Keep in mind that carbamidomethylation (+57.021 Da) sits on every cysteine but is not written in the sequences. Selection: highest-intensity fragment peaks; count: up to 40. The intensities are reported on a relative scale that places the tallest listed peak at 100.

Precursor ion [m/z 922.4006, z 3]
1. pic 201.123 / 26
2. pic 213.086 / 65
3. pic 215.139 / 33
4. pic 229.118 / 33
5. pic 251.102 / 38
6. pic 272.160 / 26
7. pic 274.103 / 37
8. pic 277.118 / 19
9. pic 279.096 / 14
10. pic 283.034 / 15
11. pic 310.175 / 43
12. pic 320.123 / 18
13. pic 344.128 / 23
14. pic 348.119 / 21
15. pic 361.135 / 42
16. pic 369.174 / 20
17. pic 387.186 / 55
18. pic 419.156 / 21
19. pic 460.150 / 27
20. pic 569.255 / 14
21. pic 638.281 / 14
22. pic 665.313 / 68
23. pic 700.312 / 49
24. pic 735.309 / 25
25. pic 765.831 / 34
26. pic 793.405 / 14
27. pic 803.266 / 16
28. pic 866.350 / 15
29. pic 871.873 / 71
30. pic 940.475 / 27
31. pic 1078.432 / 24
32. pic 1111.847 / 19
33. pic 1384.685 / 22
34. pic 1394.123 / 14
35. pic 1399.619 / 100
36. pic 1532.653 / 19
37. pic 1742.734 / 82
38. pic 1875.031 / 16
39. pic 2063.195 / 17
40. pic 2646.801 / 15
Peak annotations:
- 310.175: y2 +YK
- 665.313: y5 +PEE
- 793.405: y6 +K
- 940.475: y7 +F
- 1399.619: y11
- 700.312: y11^2+
- 765.831: y12^2+ +M
- 1742.734: y14 +PD
- 871.873: y14^2+
- 272.160: b3 +SAL
- 387.186: b4 +D
- 369.174: b4-H2O
- 1532.653: b15-H2O
- 201.123: internal-LD-CO
- 213.086: internal-PD
- 229.118: internal-LD
- 251.102: internal-YS
- 274.103: internal-SAD
- 279.096: internal-DY
- 344.128: internal-PDM
- 361.135: internal-SSAD
- 460.150: internal-PSCD
- 735.309: internal-PSCDFK
Possible peptides:
#1 SALDYSSADIPDMPSCDFKPEEYK (fairly high, 90%)
Formula: C120H177N27O44S2
Mass error: -3.1 ppm
Matched intensity: 75%
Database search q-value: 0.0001
Protein match: Alanine--glyoxylate aminotransferase 2, mitochondrial (AGXT2, A0A671W0F8)
Protein positions: 39-62
Protein's organism: Sparus aurata
Precursor neutral mass: 2764.180 Da
Residues whose order the peaks leave open: S1-L3, Y5-I10, P11-D12, P14-D17, P20-E22, Y23-K24

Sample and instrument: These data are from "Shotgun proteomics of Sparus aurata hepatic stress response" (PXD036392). Organism: Sparus aurata. Digestion was done with trypsin. Data were collected on Q Exactive.